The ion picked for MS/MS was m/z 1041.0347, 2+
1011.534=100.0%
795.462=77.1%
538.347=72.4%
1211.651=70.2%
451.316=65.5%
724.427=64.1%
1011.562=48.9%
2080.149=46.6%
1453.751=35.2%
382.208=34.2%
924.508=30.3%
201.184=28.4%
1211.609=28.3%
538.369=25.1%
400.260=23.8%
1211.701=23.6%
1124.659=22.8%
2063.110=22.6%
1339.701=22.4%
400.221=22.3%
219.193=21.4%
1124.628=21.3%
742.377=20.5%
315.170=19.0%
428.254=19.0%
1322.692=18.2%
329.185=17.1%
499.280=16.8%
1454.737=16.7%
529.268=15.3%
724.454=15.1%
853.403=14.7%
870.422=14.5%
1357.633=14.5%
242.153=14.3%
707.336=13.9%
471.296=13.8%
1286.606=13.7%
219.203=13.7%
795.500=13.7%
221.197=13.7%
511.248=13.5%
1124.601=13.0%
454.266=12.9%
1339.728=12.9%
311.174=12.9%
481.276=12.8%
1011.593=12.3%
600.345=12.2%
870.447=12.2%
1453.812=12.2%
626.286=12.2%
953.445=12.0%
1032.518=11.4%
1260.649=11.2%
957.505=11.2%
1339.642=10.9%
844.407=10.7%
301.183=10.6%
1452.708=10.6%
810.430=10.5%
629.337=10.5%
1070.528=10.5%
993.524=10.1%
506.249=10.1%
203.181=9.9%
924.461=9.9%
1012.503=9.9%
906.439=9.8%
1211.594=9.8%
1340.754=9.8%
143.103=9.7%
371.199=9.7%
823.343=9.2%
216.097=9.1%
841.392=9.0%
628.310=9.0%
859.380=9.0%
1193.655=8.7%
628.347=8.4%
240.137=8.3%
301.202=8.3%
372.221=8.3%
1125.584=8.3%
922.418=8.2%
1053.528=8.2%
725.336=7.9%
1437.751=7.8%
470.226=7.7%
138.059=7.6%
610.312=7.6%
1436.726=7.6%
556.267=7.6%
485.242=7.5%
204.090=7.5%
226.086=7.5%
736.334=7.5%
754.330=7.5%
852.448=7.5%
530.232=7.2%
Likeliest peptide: VSAGLAENQSLSEAWSK(+304.21)
Probability: 0.99
Modifications: an iTRAQ 8-plex tag on K17
Calculated mass: 2080.0744 Da
Error: -9.4 ppm
Matched intensity: 52%
Bonds covered: 13 of 16
Residues the ladder does not order: V1-G4
Fragment annotation:
int QS	216.097
b3-H2O	240.137
int AGL	242.153
int QSL-H2O	311.174
b4	315.170
int QSL	329.185
b5	428.254
y1	451.316
a6	471.296
b6-H2O	481.276
b6	499.280
y2	538.347
b7-H2O	610.312
b7	628.347
y3	724.427
b8-NH3	725.336
b8	742.377
y4	795.462
b9-H2O	852.448
b9-NH3	853.403
b9	870.422
y5	924.508
y6-H2O	993.524
y6	1011.534
parent-NH3++	1032.518
b11-NH3	1053.528
b11	1070.528
y7	1124.628
y8-H2O	1193.655
y8	1211.651
b13	1286.606
y9-NH3	1322.692
b14-H2O	1339.642
y9	1339.728
y9 13C	1340.754
b14	1357.633
y10-NH3	1436.726
y10-NH3 13C	1437.751
y10	1453.751
y10 13C	1454.737

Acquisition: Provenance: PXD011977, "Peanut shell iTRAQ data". This one is from Arachis hypogaea. The sample: run type: fraction series; material: shell; extract: high-pH reversed-phase peptide fraction; itraq channels: mixed treatment conditions. Digestion enzyme: trypsin. Instrument | TripleTOF 5600.